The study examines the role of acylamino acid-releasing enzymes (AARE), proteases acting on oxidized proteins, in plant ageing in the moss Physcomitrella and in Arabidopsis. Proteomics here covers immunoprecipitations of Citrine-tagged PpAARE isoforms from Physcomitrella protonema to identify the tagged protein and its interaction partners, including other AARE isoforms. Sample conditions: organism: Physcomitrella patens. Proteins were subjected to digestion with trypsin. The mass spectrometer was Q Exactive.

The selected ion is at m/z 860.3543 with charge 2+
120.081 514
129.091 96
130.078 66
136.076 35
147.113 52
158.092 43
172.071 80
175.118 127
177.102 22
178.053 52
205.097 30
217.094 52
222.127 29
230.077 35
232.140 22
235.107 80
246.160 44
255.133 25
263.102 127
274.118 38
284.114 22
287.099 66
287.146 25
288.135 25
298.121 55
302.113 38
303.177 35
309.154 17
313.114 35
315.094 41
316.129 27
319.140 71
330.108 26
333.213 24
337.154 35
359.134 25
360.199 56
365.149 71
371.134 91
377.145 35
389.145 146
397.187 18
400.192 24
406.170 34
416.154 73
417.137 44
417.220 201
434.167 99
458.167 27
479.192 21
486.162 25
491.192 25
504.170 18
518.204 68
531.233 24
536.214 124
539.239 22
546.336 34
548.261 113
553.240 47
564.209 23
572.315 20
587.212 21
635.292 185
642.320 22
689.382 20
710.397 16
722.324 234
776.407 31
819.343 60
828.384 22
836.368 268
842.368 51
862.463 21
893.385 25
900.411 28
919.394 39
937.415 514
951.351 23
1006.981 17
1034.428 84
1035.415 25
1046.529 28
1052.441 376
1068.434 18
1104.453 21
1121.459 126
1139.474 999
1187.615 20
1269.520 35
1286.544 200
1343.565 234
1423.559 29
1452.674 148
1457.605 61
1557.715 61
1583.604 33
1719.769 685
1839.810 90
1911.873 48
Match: FDNGFSDTNSSMGGGAR
Posterior probability: 99%
Could also be: none found
Elemental formula: C69H102N22O28S | Calculated monoisotopic mass: 1718.6955 Da | Explained intensity: 63% | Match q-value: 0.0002 | Observed mass: 1718.694 Da | Order taken from the database: F1-D2, G15-A16
Annotated peaks: imm F (120.081), y1-NH3 (158.092), int(NG) (172.071), y1 (175.118), int(GF-CO) (177.102), int(GF) (205.097), int(DN) (230.077), a2 (235.107), b2 (263.102), int(DNG) (287.099), y3 (303.177), int(NGF) (319.140), b3-H2O (359.134), y4 (360.199), b3 (377.145), y5-NH3 (400.192), a4 (406.170), b4-H2O (416.154), b4-NH3 (417.137), y5 (417.220), b4 (434.167), y6-NH3 (531.233), y6 (548.261), b5-NH3 (564.209), y7 (635.292), y8 (722.324), y9-NH3 (819.343), y9 (836.368), y10 (937.415), y11-H2O (1034.428), y11-NH3 (1035.415), y11 (1052.441), y12-H2O (1121.459), y12 (1139.474), y13-NH3 (1269.520), y13 (1286.544), y14 (1343.565), y15 (1457.605)